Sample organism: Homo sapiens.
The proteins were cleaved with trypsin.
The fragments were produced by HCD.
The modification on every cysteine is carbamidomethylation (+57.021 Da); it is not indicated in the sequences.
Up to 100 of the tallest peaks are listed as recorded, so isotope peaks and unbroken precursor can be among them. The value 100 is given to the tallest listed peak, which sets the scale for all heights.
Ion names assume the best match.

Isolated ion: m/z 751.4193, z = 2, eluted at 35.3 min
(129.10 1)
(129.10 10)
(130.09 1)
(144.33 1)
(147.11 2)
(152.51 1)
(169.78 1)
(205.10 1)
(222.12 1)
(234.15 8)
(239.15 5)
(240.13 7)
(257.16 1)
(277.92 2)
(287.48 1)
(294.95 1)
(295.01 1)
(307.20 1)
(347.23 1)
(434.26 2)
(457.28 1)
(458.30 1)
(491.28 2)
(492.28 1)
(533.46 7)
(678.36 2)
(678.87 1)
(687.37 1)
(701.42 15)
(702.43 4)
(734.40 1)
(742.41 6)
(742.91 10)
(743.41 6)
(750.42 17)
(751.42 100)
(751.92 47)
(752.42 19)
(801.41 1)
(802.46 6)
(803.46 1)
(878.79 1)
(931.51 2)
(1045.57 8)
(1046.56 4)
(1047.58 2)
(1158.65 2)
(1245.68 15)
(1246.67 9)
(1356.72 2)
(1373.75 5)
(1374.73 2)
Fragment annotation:
147.11  y1+ +K
234.15  y2+ +S
347.23  y3+ +L
434.26  y4+ +S
491.28  y5+ +G
701.42  y7+ +PL
802.46  y8+ +T
931.51  y9+ +E
1045.57  y10+ +N
1158.65  y11+ +I
1245.68  y12+ +S
1373.75  y13+ +Q
687.37  y13++
257.16  b2+ +KQ
457.28  b4+ +SI
801.41  b7+ +NET
678.36  b13++
129.10  y1-H2O+
130.09  y1-NH3+
1356.72  y13-NH3+
239.15  b2-H2O+
240.13  b2-NH3+
742.41  precursor-H2O++
742.91  precursor-NH3++
751.42  precursor++
678.87  b13++ 13C
743.41  precursor-NH3++ 13C
751.92  precursor++ 13C
752.42  precursor++ 13C2
1046.56  y10+ 13C
1246.67  y12+ 13C
Call: KQSINETPLGSLSK [99%]
Formula: C64H112N18O23
Calculated monoisotopic mass: 1500.8148 Da
Precursor error: +6.2 ppm
Share of listed intensity explained: 87%
Bond coverage: 12 of 13
Protein's organism: Homo sapiens